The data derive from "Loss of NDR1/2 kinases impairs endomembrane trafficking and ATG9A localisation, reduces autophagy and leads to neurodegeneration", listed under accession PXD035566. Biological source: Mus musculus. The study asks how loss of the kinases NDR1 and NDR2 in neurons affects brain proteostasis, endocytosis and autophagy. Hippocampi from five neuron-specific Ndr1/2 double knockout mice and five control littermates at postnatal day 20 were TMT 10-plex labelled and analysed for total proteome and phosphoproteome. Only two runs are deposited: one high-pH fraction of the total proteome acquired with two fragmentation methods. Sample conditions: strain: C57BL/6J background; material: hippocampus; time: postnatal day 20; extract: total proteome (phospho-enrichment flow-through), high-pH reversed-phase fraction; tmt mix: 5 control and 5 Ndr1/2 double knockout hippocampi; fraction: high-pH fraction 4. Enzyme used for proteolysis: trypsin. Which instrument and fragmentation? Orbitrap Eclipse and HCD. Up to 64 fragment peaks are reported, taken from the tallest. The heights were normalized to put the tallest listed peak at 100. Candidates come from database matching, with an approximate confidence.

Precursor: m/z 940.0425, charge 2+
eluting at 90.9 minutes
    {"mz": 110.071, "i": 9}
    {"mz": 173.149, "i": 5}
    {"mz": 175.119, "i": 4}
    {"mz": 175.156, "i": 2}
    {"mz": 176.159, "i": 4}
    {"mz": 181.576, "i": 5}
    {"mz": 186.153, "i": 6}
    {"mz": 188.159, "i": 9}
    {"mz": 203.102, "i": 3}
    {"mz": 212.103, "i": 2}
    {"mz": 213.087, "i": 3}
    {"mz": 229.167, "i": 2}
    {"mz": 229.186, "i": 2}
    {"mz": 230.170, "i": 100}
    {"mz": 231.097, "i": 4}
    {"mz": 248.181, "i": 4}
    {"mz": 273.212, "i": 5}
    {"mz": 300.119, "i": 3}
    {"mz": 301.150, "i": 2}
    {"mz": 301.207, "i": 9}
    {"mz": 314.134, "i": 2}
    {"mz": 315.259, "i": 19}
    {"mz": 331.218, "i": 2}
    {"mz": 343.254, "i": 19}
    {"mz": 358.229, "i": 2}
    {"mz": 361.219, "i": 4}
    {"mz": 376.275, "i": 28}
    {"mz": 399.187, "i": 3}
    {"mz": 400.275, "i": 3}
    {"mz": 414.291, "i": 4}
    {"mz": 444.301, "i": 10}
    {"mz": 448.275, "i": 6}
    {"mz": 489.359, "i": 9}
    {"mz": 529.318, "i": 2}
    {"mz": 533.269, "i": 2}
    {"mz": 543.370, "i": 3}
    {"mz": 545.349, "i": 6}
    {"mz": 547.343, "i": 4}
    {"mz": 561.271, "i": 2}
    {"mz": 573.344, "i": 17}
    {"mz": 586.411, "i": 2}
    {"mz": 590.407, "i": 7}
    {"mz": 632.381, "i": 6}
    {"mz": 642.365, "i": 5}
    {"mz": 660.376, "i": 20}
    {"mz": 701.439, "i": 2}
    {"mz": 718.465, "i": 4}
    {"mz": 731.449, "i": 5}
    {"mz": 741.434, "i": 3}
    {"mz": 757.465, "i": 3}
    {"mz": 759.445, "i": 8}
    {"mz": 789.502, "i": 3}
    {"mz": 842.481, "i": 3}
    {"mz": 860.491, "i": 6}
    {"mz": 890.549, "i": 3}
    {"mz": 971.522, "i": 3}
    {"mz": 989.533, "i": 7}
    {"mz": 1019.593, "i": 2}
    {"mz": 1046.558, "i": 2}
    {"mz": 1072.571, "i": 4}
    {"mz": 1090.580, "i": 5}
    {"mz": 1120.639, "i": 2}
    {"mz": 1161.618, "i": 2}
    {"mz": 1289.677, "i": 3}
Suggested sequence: [+229.1629]-ITESVTETAQTIK[+229.1629]
Match confidence: 99%
Theoretical neutral mass: 1878.0716 Da
Precursor mass error: -0.6 ppm
Backbone bonds with an ion: 12 of 12
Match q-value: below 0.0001
Protein match: Synapse-associated protein 1 (Syap1, Q9D5V6)
Species: Mus musculus
Observed mass: 1878.070 Da
Residues the ladder does not order: none
Peak assignments: 203.102 -> internal-TE-CO | 213.087 -> internal-TE-H2O | 230.170 -> whole tag | 231.097 -> internal-TE | 301.150 -> internal-TAQ | 315.259 -> a1 | 343.254 -> b1 | 376.275 -> y1 | 444.301 -> b2 | 489.359 -> y2 | 545.349 -> a3 | 573.344 -> b3 | 590.407 -> y3 | 632.381 -> a4 | 642.365 -> b4-H2O | 660.376 -> b4 | 701.439 -> y4-NH3 | 718.465 -> y4 | 731.449 -> a5 | 741.434 -> b5-H2O | 759.445 -> b5 | 789.502 -> y5 | 842.481 -> b6-H2O | 860.491 -> b6 | 890.549 -> y6 | 971.522 -> b7-H2O | 989.533 -> b7 | 1019.593 -> y7 | 1072.571 -> b8-H2O | 1090.580 -> b8 | 1120.639 -> y8 | 1161.618 -> b9 | 1289.677 -> b10